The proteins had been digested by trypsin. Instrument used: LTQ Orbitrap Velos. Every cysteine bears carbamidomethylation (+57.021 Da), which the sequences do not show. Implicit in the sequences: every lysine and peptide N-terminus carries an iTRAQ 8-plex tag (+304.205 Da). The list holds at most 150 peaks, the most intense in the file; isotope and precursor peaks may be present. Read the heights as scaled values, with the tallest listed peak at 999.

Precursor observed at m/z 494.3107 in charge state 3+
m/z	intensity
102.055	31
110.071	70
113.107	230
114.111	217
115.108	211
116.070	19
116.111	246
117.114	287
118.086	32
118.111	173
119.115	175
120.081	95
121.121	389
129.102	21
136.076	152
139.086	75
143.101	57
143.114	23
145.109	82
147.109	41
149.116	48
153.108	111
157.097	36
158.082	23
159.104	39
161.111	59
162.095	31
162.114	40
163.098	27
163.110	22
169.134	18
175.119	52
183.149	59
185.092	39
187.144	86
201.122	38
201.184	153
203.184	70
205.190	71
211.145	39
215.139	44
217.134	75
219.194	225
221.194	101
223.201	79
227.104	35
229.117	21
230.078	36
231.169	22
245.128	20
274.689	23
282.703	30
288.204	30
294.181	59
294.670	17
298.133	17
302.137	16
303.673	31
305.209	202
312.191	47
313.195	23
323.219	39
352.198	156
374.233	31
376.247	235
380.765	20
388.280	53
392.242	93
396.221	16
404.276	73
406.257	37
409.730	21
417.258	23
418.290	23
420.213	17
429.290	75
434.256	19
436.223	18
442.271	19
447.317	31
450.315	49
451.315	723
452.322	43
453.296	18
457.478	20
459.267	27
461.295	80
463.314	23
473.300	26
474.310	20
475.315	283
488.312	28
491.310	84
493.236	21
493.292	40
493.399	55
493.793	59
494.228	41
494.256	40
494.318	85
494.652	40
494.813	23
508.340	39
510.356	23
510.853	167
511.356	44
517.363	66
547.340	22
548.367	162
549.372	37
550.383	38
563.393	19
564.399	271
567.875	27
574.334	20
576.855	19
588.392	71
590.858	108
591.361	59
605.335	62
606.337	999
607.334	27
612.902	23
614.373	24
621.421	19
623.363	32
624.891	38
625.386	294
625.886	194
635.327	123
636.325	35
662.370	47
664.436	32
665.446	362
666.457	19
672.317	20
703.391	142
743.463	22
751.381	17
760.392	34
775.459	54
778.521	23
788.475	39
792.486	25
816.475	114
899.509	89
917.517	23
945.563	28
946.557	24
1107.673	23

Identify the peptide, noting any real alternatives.
SVN(deam)PLTLK
ID confidence: very high, 99%

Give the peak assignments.
113.107 (tag reporter); 114.111 (tag reporter); 115.108 (tag reporter); 116.111 (tag reporter); 117.114 (tag reporter); 118.111 (tag reporter); 119.115 (tag reporter); 121.121 (tag reporter); 282.703 (y2++); 294.181 (internal-PLT-H2O); 305.209 (tag ion); 312.191 (internal-PLT); 313.195 (internal-PLT isotope); 380.765 (y4-H2O++); 392.242 (b1); 429.290 (y5-H2O++); 451.315 (y1); 452.322 (y1 isotope); 463.314 (a2); 473.300 (b2-H2O); 491.310 (b2); 564.399 (y2); 606.337 (b3); 665.446 (y3); 703.391 (b4); 788.475 (a5); 816.475 (b5); 899.509 (b6-H2O); 917.517 (b6)

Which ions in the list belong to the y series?
y1, y2 and y3.

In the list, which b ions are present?
b1, b2, b3, b4, b5 and b6.

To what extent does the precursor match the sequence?
Calculated m/z 494.3113 implies an error of -1.3 ppm.

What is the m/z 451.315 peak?
What appears at m/z 451.315 is y1, namely the last residue (K), charge 1+.